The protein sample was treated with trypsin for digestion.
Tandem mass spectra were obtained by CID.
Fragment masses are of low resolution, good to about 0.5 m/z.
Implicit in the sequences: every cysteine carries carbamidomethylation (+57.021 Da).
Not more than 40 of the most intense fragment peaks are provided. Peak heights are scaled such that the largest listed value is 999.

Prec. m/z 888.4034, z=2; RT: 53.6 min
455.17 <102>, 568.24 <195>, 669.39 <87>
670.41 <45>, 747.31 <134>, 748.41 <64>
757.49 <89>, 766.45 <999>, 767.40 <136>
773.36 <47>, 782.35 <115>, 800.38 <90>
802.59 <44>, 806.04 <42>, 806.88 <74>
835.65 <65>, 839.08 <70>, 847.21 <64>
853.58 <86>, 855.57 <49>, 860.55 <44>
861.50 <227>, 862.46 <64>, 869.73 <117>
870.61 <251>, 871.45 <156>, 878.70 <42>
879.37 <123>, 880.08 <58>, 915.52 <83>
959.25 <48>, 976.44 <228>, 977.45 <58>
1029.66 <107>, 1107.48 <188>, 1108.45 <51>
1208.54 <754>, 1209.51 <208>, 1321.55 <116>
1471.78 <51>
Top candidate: DEPLITMDNPEDTGTK
ID confidence: secure, 99%
Modifications: none
Molecular formula: C73H118N18O31S
Theoretical neutral mass: 1774.7931 Da
Precursor error: -0.5 ppm
Backbone bonds with an ion: 8 of 15
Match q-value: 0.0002
Precursor neutral mass: 1774.792 Da
Fragment matches: y14++ = 766.45, y11 = 1208.54, y9 = 976.44, y8 = 861.50, y11 M+1 = 1209.51, b5 = 568.24, y10 = 1107.48, y7 = 747.31, precursor-H2O++ = 879.37, y12 = 1321.55, b7-H2O = 782.35, b9 = 1029.66, b4 = 455.17, b7 = 800.38, y14-H2O++ = 757.49, b6 = 669.39, b8 = 915.52, y8 M+1 = 862.46, y7 M+1 = 748.41, y9 M+1 = 977.45, b13 = 1471.78, b6 M+1 = 670.41